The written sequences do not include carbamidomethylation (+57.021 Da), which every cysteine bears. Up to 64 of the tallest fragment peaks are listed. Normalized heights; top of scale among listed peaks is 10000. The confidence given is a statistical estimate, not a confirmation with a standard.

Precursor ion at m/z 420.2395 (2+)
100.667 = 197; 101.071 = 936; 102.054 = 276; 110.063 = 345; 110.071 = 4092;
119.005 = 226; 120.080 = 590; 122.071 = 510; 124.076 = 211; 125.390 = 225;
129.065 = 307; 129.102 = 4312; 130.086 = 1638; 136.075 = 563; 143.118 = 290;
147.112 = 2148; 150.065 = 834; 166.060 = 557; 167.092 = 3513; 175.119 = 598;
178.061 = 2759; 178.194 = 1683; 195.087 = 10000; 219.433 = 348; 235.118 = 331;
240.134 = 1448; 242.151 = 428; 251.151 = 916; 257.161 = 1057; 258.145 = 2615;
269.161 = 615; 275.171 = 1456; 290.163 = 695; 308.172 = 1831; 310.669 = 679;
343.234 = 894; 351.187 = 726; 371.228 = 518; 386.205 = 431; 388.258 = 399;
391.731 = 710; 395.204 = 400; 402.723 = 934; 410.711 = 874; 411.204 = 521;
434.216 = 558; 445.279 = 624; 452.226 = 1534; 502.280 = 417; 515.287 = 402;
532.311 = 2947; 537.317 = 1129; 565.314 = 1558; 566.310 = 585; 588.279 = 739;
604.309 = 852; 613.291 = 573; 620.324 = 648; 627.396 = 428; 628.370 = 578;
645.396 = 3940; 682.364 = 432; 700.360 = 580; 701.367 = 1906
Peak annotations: 147.112 y1+ +K | 275.171 y2+ +Q | 388.258 y3+ +L | 445.279 y4+ +G | 532.311 y5+ +S | 645.396 y6+ +L | 391.731 y7++ +H | 195.087 b2+ +GH | 308.172 b3+ +L | 395.204 b4+ +S | 452.226 b5+ +G | 565.314 b6+ +L | 129.102 y1-H2O+ | 130.086 y1-NH3+ | 257.161 y2-H2O+ | 258.145 y2-NH3+ | 371.228 y3-NH3+ | 515.287 y5-NH3+ | 628.370 y6-NH3+ | 290.163 b3-H2O+ | 434.216 b5-H2O+ | 167.092 a2+ | 537.317 a6+ | 242.151 int LQ | 251.151 int HL | 386.205 int SGLQ | 101.071 Q immonium | 110.071 H immonium
Plausible peptides:
* GHLSGLQK (high)
Calculated mass: 838.4661 Da
Intensity explained: 68%
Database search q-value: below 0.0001
Organism: Homo sapiens
Neutral mass: 838.464 Da
Residues whose order the peaks leave open: none

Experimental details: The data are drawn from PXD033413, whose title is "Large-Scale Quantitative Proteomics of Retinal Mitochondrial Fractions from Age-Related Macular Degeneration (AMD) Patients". The sample was prepared from Homo sapiens. Sample details: material: retinal pigment epithelium, organelle-enriched fraction; clinical group: early AMD (Minnesota Grading System stage 2). The digesting enzyme was trypsin. MS instrument: Orbitrap Fusion Lumos.